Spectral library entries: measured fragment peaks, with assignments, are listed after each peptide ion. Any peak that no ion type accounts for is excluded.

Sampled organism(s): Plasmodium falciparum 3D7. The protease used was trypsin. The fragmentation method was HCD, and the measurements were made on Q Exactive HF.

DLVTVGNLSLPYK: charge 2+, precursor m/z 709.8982
129.10 7 y1-H2O
130.09 6 y1-NH3
136.08 6 imm. Y
147.11 14 y1
201.12 100 a2
229.12 83 b2
233.13 15 internal-PY-CO
261.12 12 internal-PY
310.17 13 y2
328.19 11 b3
372.19 4 internal-TVGN
407.23 82 y3
411.22 25 b4-H2O
429.23 8 b4
510.29 4 b5-H2O
520.31 13 y4
607.34 11 y5
891.49 30 y8
990.56 11 y9
1091.61 19 y10
Certainty: 0.99

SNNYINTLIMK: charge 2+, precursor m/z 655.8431
129.10 29 y1-H2O
130.09 20 y1-NH3
136.08 42 imm. Y
147.11 39 y1
185.06 29 b2-NH3
202.08 100 b2
278.15 48 y2
299.10 25 b3-NH3
311.17 18 internal-INT-H2O
316.12 34 b3
329.18 43 internal-INT
391.24 27 y3
442.27 32 internal-INTL
605.37 14 y5
719.41 53 y6
832.49 46 y7
995.56 14 y8
Certainty: 0.99

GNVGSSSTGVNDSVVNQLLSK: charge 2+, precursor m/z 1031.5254
147.11 28 y1
172.07 100 b2
234.14 70 y2
243.11 25 internal-NQ
243.14 14 a3
271.14 21 b3
311.13 19 b4-NH3
347.23 50 y3
356.19 23 internal-NQL
398.17 22 b5-NH3
460.31 44 y4
485.20 15 b6-NH3
588.37 23 y5
702.42 83 y6
801.49 63 y7
987.59 42 y9
1102.63 28 y10
1216.65 86 y11
1315.71 18 y12
1372.75 59 y13
1473.80 27 y14
1474.81 31 y14 isotope
1560.80 22 y15
1647.84 21 y16
Certainty: 0.99